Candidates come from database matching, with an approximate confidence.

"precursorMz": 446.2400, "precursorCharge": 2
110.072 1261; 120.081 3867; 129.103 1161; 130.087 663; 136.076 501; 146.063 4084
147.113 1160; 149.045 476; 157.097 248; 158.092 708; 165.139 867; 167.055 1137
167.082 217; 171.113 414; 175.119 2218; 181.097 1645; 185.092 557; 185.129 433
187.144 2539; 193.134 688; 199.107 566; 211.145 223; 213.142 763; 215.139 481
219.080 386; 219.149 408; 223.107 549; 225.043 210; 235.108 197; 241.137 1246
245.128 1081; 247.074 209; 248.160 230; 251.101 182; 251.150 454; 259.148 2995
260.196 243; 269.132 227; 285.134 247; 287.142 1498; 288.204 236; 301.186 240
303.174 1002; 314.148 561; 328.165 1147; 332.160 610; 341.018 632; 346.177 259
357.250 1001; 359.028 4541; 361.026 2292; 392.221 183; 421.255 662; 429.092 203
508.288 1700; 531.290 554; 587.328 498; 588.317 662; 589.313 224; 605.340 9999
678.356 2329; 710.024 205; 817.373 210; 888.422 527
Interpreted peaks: 175.119 [y1+ +R]; 421.255 [y3+ +FV]; 508.288 [y4+ +S]; 605.340 [y5+ +P]; 303.174 [y5++]; 287.142 [b2+ +(ac)-ML]; 158.092 [y1-NH3+]; 587.328 [y5-H2O+]; 588.317 [y5-NH3+]; 269.132 [b2-H2O+]; 146.063 [a1+]; 259.148 [a2+]; 157.097 [PS-CO internal]; 167.082 [PS-H2O internal]; 185.092 [PS internal]; 211.145 [LP internal]; 235.108 [SF internal]; 314.148 [PSF-H2O internal]; 332.160 [PSF internal]; 120.081 [imm(F)]
Ranking:
* (ac)-MLPSFVR, fairly confident
Mods: acetylation on the N-terminus
Theoretical neutral mass: 890.4684 Da
Intensity explained: 48%
Bonds covered: 4 of 6
Source protein: Hexokinase-1 (HK1, P19367)
Position in protein: 511-517
Stretches of unproven order: M1-L2, F5-V6

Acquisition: Taxonomy: Homo sapiens. The peptides come from proteins digested with trypsin. Fragmentation was carried out by HCD.